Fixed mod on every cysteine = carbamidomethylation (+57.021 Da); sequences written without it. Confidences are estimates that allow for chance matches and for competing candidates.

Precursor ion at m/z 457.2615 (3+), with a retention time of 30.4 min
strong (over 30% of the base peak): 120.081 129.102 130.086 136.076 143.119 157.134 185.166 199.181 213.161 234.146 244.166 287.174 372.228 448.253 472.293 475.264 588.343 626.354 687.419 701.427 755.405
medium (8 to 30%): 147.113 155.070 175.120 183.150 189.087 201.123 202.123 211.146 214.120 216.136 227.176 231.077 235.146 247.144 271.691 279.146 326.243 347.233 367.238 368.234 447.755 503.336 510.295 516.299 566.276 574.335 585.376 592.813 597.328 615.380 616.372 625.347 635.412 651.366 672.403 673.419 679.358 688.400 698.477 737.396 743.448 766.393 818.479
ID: YKPLLGTSYISK (prob. 99%)
PTMs: none | Chemical formula: C65H104N14O18 | Calculated monoisotopic mass: 1368.7653 Da | Matched intensity: 25% | Bonds covered: 7 of 11 | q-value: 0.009
Ions assigned: y_1 at 147.113; y_2 at 234.146; y_3 at 347.233; y_4 at 510.295; y_5 at 597.328; y_7 at 755.405; b_5 at 615.380; b_6 at 672.403; y_1-H2O at 129.102; y_1-NH3 at 130.086; y_2-H2O at 216.136; y_7-H2O at 737.396; immonium Y at 136.076

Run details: Peptides were produced with trypsin as the protease. These are HCD spectra acquired on LTQ Orbitrap Elite.